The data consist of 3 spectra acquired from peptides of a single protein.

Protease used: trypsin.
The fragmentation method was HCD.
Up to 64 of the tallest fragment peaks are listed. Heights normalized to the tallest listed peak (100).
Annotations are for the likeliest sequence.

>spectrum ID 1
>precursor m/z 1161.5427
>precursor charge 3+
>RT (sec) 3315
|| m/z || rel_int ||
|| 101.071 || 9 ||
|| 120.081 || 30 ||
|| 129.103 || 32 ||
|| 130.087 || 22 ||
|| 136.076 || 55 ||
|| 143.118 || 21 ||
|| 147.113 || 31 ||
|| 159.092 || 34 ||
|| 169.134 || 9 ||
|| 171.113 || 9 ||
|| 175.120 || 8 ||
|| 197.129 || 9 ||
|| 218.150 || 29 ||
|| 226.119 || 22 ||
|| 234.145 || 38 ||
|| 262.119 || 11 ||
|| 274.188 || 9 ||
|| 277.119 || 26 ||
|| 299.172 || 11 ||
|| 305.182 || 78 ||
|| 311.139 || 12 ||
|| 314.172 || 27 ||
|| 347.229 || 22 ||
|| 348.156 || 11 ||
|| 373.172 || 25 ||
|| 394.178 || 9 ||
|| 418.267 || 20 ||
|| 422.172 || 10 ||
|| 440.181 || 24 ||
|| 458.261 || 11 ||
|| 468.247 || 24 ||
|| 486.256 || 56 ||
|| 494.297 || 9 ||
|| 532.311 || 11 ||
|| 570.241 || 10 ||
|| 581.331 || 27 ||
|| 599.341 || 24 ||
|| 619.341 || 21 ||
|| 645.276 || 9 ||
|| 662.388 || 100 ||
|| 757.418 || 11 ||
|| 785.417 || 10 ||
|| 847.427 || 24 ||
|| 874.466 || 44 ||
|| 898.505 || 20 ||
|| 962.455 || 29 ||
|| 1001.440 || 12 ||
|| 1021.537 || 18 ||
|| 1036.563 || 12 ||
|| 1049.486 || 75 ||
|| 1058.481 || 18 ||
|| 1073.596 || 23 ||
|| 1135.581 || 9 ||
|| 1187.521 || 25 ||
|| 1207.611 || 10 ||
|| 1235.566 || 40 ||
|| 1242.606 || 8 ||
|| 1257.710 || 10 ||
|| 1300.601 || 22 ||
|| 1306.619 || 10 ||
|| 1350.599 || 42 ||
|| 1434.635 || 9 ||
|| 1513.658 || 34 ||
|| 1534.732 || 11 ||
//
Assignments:
- y1-18, 129.103
- y1-17, 130.087
- immonium Y, 136.076
- y1, 147.113
- immonium W, 159.092
- y2, 218.150
- b3-18, 226.119
- y3, 305.182
- internal AEL, 314.172
- b4, 373.172
- y4, 418.267
- a5, 458.261
- b5-18, 468.247
- b5, 486.256
- y5, 532.311
- b6-18, 581.331
- b6, 599.341
- y6, 619.341
- b7, 785.417
- y8, 847.427
- b8, 898.505
- y9, 962.455
- y10, 1049.486
- y11, 1235.566
- y12, 1350.599
- y13, 1513.658
Assignment: ATAELIWLNEKEEEELAYDWSDNNSNISAK
Confidence: secure

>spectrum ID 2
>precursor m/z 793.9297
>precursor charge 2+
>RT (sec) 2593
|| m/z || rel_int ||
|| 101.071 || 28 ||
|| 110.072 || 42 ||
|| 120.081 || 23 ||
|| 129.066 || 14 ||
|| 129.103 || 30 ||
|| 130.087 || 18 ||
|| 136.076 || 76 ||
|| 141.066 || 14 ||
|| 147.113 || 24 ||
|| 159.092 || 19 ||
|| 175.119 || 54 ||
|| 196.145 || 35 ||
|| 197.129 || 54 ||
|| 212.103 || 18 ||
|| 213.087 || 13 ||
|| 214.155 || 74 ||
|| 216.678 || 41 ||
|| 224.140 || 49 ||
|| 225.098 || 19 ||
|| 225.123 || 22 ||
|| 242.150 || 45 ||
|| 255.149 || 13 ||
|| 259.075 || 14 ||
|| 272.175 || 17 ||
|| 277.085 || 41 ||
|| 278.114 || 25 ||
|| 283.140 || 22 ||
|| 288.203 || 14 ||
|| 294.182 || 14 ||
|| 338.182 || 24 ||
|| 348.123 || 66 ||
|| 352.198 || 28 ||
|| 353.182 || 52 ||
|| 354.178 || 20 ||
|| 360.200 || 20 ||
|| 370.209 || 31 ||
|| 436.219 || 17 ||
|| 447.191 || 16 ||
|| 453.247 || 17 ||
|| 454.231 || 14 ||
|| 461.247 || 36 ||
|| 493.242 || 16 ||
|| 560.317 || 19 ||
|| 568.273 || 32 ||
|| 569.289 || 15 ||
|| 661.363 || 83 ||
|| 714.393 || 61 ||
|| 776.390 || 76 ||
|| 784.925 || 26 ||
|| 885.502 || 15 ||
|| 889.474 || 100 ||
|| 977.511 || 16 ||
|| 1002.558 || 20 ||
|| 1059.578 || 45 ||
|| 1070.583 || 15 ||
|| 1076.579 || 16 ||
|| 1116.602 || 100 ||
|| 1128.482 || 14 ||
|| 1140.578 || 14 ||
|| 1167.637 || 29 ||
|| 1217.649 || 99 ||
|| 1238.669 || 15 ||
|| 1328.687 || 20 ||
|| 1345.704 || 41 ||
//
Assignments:
- a1, 101.071
- y1, 175.119
- a2, 214.155
- b2-18, 224.140
- b2-17, 225.123
- b2, 242.150
- b3-18, 352.198
- b3-17, 353.182
- y3, 360.200
- b3, 370.209
- b4-18, 453.247
- b4-17, 454.231
- y4, 461.247
- y5, 560.317
- b6-17, 568.273
- y6, 661.363
- y7, 776.390
- parent-18^2, 784.925
- y8, 889.474
- y9, 1002.558
- y10, 1059.578
- y11, 1116.602
- y12, 1217.649
- y13-17, 1328.687
- y13, 1345.704
Assignment: QLQTGGIIDTVTGQR
Confidence: secure

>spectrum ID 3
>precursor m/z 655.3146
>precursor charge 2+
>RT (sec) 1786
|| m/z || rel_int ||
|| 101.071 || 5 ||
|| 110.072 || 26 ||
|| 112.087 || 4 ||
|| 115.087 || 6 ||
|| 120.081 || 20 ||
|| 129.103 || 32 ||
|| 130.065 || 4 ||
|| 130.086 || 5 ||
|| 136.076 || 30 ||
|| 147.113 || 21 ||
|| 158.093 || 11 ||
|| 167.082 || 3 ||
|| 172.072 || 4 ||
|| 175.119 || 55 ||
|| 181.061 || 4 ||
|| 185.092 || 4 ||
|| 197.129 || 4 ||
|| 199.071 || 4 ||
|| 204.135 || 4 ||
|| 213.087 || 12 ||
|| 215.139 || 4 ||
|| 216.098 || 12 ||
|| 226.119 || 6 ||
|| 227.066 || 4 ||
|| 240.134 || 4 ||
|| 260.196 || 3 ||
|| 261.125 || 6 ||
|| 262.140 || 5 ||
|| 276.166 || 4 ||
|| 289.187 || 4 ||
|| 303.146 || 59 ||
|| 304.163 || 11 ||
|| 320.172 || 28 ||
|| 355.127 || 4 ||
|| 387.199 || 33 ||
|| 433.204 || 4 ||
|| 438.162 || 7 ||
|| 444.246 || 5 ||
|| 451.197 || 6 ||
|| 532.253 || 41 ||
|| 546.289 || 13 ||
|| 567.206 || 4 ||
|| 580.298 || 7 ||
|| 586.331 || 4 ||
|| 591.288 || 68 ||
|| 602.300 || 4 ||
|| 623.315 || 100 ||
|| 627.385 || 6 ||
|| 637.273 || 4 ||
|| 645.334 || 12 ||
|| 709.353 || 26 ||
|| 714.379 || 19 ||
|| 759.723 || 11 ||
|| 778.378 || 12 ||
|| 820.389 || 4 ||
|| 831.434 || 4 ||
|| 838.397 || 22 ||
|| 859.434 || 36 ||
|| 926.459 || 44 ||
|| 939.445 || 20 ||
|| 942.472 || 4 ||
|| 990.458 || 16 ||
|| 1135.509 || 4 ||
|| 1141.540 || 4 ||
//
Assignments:
- immonium R-17, 112.087
- immonium Y, 136.076
- y1-17, 158.093
- y1, 175.119
- b2-17, 303.146
- y2, 304.163
- b2, 320.172
- y3-64, 387.199
- y3, 451.197
- b4, 532.253
- parent-64^2, 623.315
- b5, 645.334
- y6-64, 714.379
- y6, 778.378
- a7, 831.434
- b7, 859.434
- y8-64, 926.459
- b8-64, 942.472
- y8, 990.458
- b9, 1135.509
Assignment: YRPDLVDM[Oxidation]ER
Confidence: secure
Probably mixed in: EDQTEYLEER, 2+, precursor 656.29. Ions: y3 433.204, y4 546.289, y5 709.353, y6 838.397, y7 939.445

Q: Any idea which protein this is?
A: Microtubule-actin cross-linking factor 1, isoforms 1/2/3/4/5 (MACF1, Q9UPN3, Homo sapiens).